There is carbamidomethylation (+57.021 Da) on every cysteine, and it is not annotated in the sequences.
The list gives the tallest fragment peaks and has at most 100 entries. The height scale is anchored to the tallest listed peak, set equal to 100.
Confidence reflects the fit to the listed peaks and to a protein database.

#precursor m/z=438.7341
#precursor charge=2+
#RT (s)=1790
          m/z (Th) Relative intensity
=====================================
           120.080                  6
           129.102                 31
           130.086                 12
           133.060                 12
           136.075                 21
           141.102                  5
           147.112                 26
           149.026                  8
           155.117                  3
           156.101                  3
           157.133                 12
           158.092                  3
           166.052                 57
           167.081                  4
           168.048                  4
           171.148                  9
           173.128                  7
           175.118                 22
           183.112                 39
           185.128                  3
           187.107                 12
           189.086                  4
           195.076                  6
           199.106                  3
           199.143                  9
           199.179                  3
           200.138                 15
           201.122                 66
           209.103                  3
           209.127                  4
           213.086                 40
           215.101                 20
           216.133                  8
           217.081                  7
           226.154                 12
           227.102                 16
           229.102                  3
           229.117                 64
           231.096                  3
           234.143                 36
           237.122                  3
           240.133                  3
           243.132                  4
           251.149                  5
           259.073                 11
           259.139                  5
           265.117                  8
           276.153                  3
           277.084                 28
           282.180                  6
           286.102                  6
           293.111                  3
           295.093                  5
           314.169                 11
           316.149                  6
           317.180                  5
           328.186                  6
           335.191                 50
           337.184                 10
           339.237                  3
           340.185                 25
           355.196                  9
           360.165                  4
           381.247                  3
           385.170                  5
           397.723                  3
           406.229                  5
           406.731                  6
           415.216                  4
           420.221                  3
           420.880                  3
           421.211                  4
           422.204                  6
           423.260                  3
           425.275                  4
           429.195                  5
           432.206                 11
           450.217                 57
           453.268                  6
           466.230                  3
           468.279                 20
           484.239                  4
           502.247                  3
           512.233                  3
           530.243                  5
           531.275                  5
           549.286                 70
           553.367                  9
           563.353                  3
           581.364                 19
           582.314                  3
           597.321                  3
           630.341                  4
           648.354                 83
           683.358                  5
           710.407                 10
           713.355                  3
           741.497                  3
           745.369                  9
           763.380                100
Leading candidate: LDVVDTSK
Chance of being right: 99%
PTMs: none
Chemical formula: C37H65N9O15
Calculated mass: 875.4600 Da
Error: -7.3 ppm
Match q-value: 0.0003
Protein: Titin (Ttn, A2ASS6)
Location: 30341-30348
Observed mass: 875.454 Da
Identified fragments:
  147.112 y1
  234.143 y2
  335.191 y3
  450.217 y4
  549.286 y5
  648.354 y6
  763.380 y7
  229.117 b2
  328.186 b3
  129.102 y1-18
  130.086 y1-17
  216.133 y2-18
  317.180 y3-18
  432.206 y4-18
  531.275 y5-18
  630.341 y6-18
  745.369 y7-18
  201.122 a2
  171.148 int VV-28
  187.107 int DV-28
  189.086 int TS
  199.143 int VV
  215.101 int DV
  217.081 int DT
  314.169 int DVV
  316.149 int VDT
  415.216 int VVDT
  429.195 int DVVD

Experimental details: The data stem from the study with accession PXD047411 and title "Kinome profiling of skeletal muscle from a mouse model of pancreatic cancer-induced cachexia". The sample under study is from Mus musculus. The sample: strain: C57BL/6J; material: quadriceps muscle; extract: multiplexed kinase inhibitor bead enrichment. Protein digestion was performed with trypsin. Recorded with HCD fragmentation (instrument: Q Exactive HF).